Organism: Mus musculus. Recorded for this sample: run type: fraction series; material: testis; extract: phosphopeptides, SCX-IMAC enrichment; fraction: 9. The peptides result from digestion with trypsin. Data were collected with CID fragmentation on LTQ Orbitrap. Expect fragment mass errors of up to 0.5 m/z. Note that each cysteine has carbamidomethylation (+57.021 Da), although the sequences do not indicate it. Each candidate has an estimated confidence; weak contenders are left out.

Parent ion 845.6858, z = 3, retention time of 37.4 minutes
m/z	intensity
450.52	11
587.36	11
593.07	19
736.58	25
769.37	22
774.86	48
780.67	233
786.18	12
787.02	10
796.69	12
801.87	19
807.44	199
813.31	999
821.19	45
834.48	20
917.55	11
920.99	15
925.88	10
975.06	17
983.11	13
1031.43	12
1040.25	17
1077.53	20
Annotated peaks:
| m/z | ion |
|---|---|
| 736.58 | y20-H3PO4+++ |
| 774.86 | y21-H3PO4+++ |
| 807.44 | y21+++ |
| 813.31 | prec-H3PO4+++ |
| 834.48 | b15-H3PO4++ |
Suggested sequence: DDKDLS(ph)GS(ph)EEDVADEKAPVIDK
Assignment confidence: 90%
Modifications: phosphorylation on S6 and phosphorylation on S8 | Chemical formula: C98H161N25O49P2 | Precursor error: +0.2 ppm | Matched intensity: 72% | Cleavages seen: 1 of 21